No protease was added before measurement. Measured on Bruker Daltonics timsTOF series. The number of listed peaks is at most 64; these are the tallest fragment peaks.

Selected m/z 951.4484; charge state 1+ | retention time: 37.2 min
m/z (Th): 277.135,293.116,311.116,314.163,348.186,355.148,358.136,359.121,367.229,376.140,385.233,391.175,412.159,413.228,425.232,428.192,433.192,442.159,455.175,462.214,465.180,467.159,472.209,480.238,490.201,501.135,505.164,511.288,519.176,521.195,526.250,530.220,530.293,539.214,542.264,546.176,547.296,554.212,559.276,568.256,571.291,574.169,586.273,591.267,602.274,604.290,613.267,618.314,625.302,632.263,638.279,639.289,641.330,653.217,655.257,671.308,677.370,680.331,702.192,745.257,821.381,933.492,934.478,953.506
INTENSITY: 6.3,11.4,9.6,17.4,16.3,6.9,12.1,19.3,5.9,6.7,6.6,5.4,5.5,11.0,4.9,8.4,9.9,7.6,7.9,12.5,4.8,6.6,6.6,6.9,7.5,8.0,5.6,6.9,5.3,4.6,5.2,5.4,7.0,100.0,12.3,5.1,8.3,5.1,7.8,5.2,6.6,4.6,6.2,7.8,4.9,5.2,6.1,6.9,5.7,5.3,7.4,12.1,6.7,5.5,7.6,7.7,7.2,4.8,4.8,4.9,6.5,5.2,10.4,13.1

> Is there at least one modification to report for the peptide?
None to report.

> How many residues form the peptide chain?
Residue count: 8.

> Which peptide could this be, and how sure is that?
AELVPMEY - 98%

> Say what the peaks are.
- y2, 311.116
- b3, 314.163
- int(PME), 358.136
- b4, 413.228
- y3, 442.159
- y4-H2O, 521.195
- y4, 539.214
- y5, 638.279
- b6, 641.330

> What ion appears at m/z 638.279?
m/z 638.279 represents y5, namely the last 5 residues (VPMEY), charge 1+.

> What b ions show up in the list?
b3, b4 and b6.

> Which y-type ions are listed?
y2, y3, y4 and y5.

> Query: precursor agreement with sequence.
Referenced to the computed m/z of 951.4492, the error is -0.8 ppm.